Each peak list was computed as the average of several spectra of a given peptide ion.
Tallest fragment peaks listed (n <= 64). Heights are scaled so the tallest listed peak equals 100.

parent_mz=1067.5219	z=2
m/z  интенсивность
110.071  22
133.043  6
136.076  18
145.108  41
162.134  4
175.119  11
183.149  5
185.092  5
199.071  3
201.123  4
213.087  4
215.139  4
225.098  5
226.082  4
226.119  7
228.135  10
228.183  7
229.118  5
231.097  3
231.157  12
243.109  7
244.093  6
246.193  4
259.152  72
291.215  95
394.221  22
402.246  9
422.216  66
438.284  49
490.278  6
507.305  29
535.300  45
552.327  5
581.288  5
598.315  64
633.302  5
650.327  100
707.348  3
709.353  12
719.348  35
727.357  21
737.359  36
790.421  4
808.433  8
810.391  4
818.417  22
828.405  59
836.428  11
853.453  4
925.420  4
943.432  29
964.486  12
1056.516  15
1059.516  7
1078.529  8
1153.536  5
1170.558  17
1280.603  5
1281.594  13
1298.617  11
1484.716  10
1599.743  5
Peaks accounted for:
y1 +K[iTRAQ4plex] 291.215
y2 +F 438.284
y3 +C[Carbamidomethyl] 598.315
y4 +E 727.357
y5 +T 828.405
y6 +D 943.432
y7 +L 1056.516
y8 +N 1170.558
y9 +Q 1298.617
y11 +SV 1484.716
y12 +D 1599.743
b1 +[iTRAQ4plex]-N 259.152
b2 +Y 422.216
b3 +L 535.300
b4 +D 650.327
b5 +S 737.359
b6 +V 836.428
b7 +Q 964.486
b8 +N 1078.529
y3-NH3 581.288
y4-H2O 709.353
y5-H2O 810.391
y6-H2O 925.420
y8-NH3 1153.536
y9-H2O 1280.603
y9-NH3 1281.594
b4-NH3 633.302
b5-H2O 719.348
b6-H2O 818.417
a1 231.157
a2 394.221
a3 507.305
a6 808.433
internal LD-CO 201.123
internal TE-H2O 213.087
internal VQ 228.135
internal LD 229.118
internal TE 231.097
internal QN 243.109
imm C(cam) 133.043
imm Y 136.076
intact tag 145.108
Top candidate: [iTRAQ4plex]-NYLDSVQNLDTEC[Carbamidomethyl]FK[iTRAQ4plex]
Match probability: 0.99
Other candidates: n/a
Modified residues: an iTRAQ 4-plex tag on the N-terminus, carbamidomethylation on C13 and an iTRAQ 4-plex tag on K15 | Molecular formula: C87[13C]6H144N22[15N]2O31S | Intensity explained: 89% | Source protein: High molecular weight rhoptry protein 3 (RhopH3, Q8I395) | Species: Plasmodium falciparum | Residues the ladder does not order: none

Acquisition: organism=Plasmodium falciparum. Precursors were fragmented using HCD.